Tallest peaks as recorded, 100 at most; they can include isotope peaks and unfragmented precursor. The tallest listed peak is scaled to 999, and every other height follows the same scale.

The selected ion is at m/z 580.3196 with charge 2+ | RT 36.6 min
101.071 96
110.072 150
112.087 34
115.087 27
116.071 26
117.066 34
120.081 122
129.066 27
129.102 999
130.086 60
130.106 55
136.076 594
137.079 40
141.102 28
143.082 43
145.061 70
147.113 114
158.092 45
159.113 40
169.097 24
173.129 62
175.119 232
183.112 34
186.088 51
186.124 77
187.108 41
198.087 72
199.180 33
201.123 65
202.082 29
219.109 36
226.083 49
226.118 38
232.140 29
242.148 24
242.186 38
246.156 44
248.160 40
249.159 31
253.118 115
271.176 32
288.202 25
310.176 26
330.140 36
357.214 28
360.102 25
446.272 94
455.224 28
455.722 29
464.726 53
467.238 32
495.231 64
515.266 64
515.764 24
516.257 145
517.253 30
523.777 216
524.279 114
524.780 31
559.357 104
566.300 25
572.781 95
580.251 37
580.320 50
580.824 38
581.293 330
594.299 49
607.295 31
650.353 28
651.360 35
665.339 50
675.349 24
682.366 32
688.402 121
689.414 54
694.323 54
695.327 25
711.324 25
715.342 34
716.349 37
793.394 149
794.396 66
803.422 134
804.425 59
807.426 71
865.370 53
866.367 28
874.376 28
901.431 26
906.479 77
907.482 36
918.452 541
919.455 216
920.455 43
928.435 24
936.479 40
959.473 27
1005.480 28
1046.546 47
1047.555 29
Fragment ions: y1 at 175.119 | y2 at 288.202 | y4 at 446.272 | y5 at 559.357 | y6 at 688.402 | y7 at 803.422 | y8 at 918.452 | y9 at 1046.546 | y9 2+ at 523.777 | b2 at 242.186 | b3 at 357.214 | y1-NH3 at 158.092 | y2-NH3 at 271.176 | y8-NH3 at 901.431 | y9-NH3 2+ at 515.266 | precursor 2+ at 580.320 | internal DDE at 360.102 | imm(R-NH3) at 112.087 | y9-NH3 2+ isotope at 515.764 | y9 2+ isotope at 524.279 | y9 2+ 2nd isotope at 524.780 | precursor 2+ isotope at 580.824 | y7 isotope at 804.425 | y8 isotope at 919.455 | y8 2nd isotope at 920.455 | y9 isotope at 1047.555
Peptide call: IKDDEISALR [0.99]
Modifications: none | Elemental formula: C49H86N14O18 | Theoretical neutral mass: 1158.6245 Da | Mass error: +0.2 ppm | Explained intensity: 31% | Bonds covered: 8 of 9 | Protein match: Kinesin-like kinetochore motor protein CENP-meta (cmet, Q9NCG0) | Position in protein: 1269-1278 | Protein's organism: Drosophila melanogaster | Residues the ladder does not order: S7-A8

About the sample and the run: This sample is of Drosophila melanogaster origin. Protease used: trypsin. The fragmentation method was HCD, and the measurements were made on Q Exactive.